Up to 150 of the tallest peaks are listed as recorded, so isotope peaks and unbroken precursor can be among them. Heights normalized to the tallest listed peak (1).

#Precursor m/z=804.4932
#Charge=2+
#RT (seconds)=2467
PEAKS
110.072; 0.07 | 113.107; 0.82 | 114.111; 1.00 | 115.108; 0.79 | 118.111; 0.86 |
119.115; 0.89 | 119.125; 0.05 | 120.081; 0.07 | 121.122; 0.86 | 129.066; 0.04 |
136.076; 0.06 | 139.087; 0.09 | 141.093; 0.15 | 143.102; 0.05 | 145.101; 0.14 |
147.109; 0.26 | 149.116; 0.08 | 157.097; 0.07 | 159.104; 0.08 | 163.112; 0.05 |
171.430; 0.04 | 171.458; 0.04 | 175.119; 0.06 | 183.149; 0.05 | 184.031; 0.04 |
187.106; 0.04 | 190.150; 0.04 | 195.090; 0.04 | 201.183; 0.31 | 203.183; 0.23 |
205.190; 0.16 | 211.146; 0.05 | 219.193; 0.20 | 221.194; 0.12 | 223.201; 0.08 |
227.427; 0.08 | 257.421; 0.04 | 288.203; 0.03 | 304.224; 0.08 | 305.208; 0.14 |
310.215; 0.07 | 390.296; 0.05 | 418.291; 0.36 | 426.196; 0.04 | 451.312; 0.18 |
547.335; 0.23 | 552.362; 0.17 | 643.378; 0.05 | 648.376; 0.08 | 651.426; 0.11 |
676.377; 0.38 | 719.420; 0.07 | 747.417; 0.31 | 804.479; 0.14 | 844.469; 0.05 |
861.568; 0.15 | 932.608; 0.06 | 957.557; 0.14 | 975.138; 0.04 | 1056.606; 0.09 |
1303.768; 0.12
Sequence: (+304.21)-LEEAPLVTK(+304.21) (confidence 99%)
Modifications: an iTRAQ 8-plex tag on the N-terminus and an iTRAQ 8-plex tag on K9 | Theoretical neutral mass: 1606.9755 Da | Explained intensity: 70% | Bonds covered: 8 of 8 | Source protein: ASPSCR1 tether for SLC2A4, UBX domain containing (ASPSCR1, A0A452FPZ2) | Protein positions: 364-372 | Observed mass: 1606.972 Da | Order not fixed by the main ion series: none
Fragment matches: {"451.312": "y1", "552.362": "y2", "651.426": "y3", "861.568": "y5", "932.608": "y6", "418.291": "b1", "547.335": "b2", "676.377": "b3", "747.417": "b4", "844.469": "b5", "957.557": "b6", "1056.606": "b7", "390.296": "a1", "648.376": "a3", "719.420": "a4", "305.208": "intact tag", "113.107": "reporter", "114.111": "reporter", "115.108": "reporter", "118.111": "reporter", "119.115": "reporter", "121.122": "reporter"}

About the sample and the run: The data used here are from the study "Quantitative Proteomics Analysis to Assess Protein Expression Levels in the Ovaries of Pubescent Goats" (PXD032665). Species: Capra hircus. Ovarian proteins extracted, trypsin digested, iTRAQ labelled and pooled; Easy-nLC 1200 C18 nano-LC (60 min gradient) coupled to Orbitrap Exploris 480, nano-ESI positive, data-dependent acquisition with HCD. Recorded for this sample: strain: Anhui white goat; material: ovary; itraq mix: prepubertal and pubertal ovaries. Proteolysis: trypsin.